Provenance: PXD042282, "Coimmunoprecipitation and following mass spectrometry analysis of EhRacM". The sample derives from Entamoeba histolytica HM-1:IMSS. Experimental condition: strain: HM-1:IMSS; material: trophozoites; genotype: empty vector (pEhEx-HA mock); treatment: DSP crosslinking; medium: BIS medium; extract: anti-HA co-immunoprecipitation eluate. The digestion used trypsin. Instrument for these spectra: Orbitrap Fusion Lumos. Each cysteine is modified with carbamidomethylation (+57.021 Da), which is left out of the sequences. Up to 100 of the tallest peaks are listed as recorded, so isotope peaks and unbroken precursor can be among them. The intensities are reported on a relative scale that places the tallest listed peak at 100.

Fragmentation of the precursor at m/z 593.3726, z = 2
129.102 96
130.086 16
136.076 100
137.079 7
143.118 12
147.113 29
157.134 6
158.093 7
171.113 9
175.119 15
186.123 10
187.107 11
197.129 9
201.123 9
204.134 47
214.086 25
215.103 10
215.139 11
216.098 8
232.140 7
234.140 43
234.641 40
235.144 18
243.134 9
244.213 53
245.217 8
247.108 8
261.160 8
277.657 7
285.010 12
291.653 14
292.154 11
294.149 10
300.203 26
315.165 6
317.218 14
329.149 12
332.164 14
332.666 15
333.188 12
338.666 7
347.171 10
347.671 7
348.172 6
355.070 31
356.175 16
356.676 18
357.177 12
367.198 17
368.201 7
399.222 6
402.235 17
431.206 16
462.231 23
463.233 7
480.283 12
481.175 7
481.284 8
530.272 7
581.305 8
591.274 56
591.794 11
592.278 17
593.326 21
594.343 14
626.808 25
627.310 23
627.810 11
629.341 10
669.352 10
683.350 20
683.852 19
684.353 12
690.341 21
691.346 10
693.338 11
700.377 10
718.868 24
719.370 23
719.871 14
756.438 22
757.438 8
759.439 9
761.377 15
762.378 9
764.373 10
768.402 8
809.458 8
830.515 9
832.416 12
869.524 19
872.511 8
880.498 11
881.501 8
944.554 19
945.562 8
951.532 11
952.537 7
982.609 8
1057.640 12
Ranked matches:
#1 KLNGPVFIIGK [firm, 99%]
Calculated monoisotopic mass: 1184.7281 Da
Cleavages seen: 7 of 10
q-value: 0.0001
Neutral mass: 1184.731 Da
Residues whose order the peaks leave open: G4-F7
Assignments:
129.102	y1-H2O
130.086	y1-NH3
147.113	y1
186.123	y2-H2O
187.107	y2-NH3
204.134	y2
317.218	y3
756.438	b7
757.438	b7 isotope
830.515	y8
869.524	b8
944.554	y9
945.562	y9 isotope
982.609	b9
1057.640	y10